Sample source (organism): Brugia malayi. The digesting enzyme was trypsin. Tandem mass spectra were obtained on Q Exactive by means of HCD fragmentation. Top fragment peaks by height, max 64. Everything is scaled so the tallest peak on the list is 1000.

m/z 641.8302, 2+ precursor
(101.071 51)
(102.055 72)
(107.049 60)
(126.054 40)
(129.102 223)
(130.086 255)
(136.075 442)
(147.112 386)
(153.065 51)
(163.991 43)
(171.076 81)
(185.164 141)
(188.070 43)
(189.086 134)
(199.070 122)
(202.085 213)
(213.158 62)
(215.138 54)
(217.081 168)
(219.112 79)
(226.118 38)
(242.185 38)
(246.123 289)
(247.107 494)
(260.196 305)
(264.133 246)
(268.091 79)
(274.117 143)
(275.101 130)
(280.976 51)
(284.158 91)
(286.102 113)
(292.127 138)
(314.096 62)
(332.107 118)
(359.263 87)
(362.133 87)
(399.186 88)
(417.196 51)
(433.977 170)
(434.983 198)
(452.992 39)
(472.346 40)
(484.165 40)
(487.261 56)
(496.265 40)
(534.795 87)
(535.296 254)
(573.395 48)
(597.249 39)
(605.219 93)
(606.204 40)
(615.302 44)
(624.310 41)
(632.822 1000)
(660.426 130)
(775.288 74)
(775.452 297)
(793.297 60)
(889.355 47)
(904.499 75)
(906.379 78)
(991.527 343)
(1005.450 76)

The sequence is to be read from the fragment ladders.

Neutral mass 1281.646 Da (precursor m/z 641.8302, 2+).

y-ion series, C-terminus onward, starting at 19.018 (water plus a proton):
y1 147.112: +128.094 = K
y2 260.196: +113.084 = L/I
y3 359.263: +99.067 = V
y4 472.346: +113.083 = L/I
y5 573.395: +101.049 = T
y6 660.426: +87.031 = S
y7 775.452: +115.026 = D
y8 904.499: +129.047 = E
y9 991.527: +87.028 = S
Between the last y ion and the whole peptide (MH+): 291.13 = maybe Q + Y; order not shown

Together the steps give {291.13}SEDSTLVLK, with each open stretch written as its mass. L = Leu or Ile.

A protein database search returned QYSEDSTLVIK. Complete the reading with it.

Gap 291.13 -> QY (291.122)
Calculated mass 1281.645 Da; observed 1281.646 Da.

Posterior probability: 99%
Annotation:
147.11,y1
260.20,y2
359.26,y3
472.35,y4
573.40,y5
660.43,y6
775.45,y7
904.50,y8
991.53,y9
496.27,y9^2+
292.13,b2
129.10,y1-H2O
130.09,y1-NH3
242.19,y2-H2O
487.26,y9-H2O^2+
274.12,b2-H2O
275.10,b2-NH3
362.13,b3-NH3
605.22,b5-H2O
606.20,b5-NH3
793.30,b7-H2O
906.38,b8-H2O
1005.45,b9-H2O
101.07,a1
264.13,a2
632.82,parent-H2O^2+
171.08,int ST-H2O
185.16,int LV-CO
189.09,int ST
199.07,int SE-H2O
213.16,int LV
215.14,int TL
217.08,int SE
314.10,int SED-H2O
332.11,int SED
417.20,int DSTL
102.06,E immonium
136.08,Y immonium